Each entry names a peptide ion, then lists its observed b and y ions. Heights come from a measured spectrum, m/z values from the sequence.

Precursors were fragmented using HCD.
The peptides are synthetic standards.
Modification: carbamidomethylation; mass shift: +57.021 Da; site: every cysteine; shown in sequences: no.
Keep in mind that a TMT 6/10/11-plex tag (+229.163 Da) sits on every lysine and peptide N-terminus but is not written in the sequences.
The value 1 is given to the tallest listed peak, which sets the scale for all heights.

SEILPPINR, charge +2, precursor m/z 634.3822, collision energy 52
175.119	0.35 = y1,
289.162	0.06 = y2,
317.202	0.23 = b1,
446.245	1.00 = b2,
499.299	0.06 = y4,
559.329	0.56 = b3,
596.352	0.12 = y5,
672.413	0.26 = b4,
709.436	0.01 = y6,
822.520	0.01 = y7

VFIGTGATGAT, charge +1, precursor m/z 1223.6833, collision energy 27
329.239	0.33 = b1,
349.172	0.02 = y4,
476.307	0.56 = b2,
477.230	0.01 = y6,
578.278	0.03 = y7,
589.391	1.00 = b3,
635.299	0.08 = y8,
646.413	0.33 = b4,
747.460	0.44 = b5,
748.384	0.08 = y9,
804.482	0.32 = b6,
875.519	0.67 = b7,
895.452	0.15 = y10,
976.567	0.48 = b8,
1033.588	0.26 = b9,
1104.625	0.64 = b10

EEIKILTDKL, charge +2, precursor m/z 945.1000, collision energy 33
359.213	0.06 = b1,
488.255	0.13 = b2,
489.360	1.00 = y2,
601.339	0.11 = b3,
604.387	0.08 = y3,
643.410	0.26 = b7^2+,
644.934	0.07 = y7^2+,
700.924	0.24 = b8^2+,
701.476	0.10 = y8^2+,
705.434	0.12 = y4,
765.997	0.24 = y9^2+,
818.518	0.18 = y5,
879.553	0.28 = b9^2+,
931.603	0.12 = y6,
958.597	0.18 = b4,
1071.681	0.14 = b5,
1184.766	0.11 = b6,
1285.813	0.06 = b7,
1288.860	0.07 = y7,
1400.840	0.43 = b8

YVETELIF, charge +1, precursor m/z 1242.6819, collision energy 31
393.234	0.27 = b1,
492.302	0.22 = b2,
621.345	0.36 = b3,
722.392	0.23 = b4,
851.435	1.00 = b5,
964.519	0.88 = b6,
1077.603	0.37 = b7

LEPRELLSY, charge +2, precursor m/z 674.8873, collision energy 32
182.081	0.07 = y1,
269.113	0.17 = y2,
343.254	0.14 = b1,
363.229	0.06 = b4^2+,
382.197	0.02 = y3,
427.750	0.12 = b5^2+,
472.297	0.68 = b2,
484.292	0.09 = b6^2+,
540.834	0.19 = b7^2+,
569.350	0.03 = b3,
584.350	0.27 = b8^2+,
780.425	0.01 = y6,
877.478	1.00 = y7,
967.577	0.03 = b6,
1006.520	0.14 = y8,
1080.661	0.04 = b7,
1167.693	0.02 = b8

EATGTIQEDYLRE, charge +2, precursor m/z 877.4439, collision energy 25
359.213	0.37 = b1,
417.246	0.04 = y3,
430.250	0.19 = b2,
531.298	0.17 = b3,
580.309	1.00 = y4,
588.319	0.09 = b4,
689.367	0.11 = b5,
695.336	0.20 = y5,
802.451	0.16 = b6,
803.917	0.41 = b12^2+,
930.509	0.09 = b7,
952.437	0.07 = y7,
1059.552	0.11 = b8,
1174.579	0.38 = b9,
1223.590	0.08 = y10,
1324.638	0.05 = y11,
1395.675	0.08 = y12

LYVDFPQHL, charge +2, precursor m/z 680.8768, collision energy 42
269.161	0.58 = y2,
343.254	0.47 = b1,
397.219	0.01 = y3,
494.272	0.04 = y4,
506.318	0.37 = b2,
605.386	0.14 = b3,
641.341	0.01 = y5,
720.413	1.00 = b4,
867.481	0.20 = b5,
964.534	0.02 = b6,
1092.593	0.02 = b7

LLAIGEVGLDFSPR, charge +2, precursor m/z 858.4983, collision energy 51
175.119	0.34 = y1,
272.172	0.27 = y2,
343.254	1.00 = b1,
359.204	0.07 = y3,
456.338	0.66 = b2,
506.272	0.37 = y4,
527.375	0.52 = b3,
621.299	0.02 = y5,
640.460	0.12 = b4,
697.481	0.16 = b5,
791.405	0.01 = y7,
826.524	0.15 = b6,
890.473	0.02 = y8,
925.592	0.01 = b7,
982.613	0.02 = b8

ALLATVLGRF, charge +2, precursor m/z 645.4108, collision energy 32
166.086	0.26 = y1,
301.207	0.58 = b1,
322.187	0.10 = y2,
414.291	0.53 = b2,
492.293	0.12 = y4,
527.375	0.50 = b3,
562.871	1.00 = b9^2+,
598.413	0.25 = b4,
692.409	0.34 = y6,
699.460	0.67 = b5,
763.446	0.59 = y7,
798.529	0.70 = b6,
876.530	0.70 = y8,
911.613	0.37 = b7,
968.634	0.12 = b8,
989.614	0.89 = y9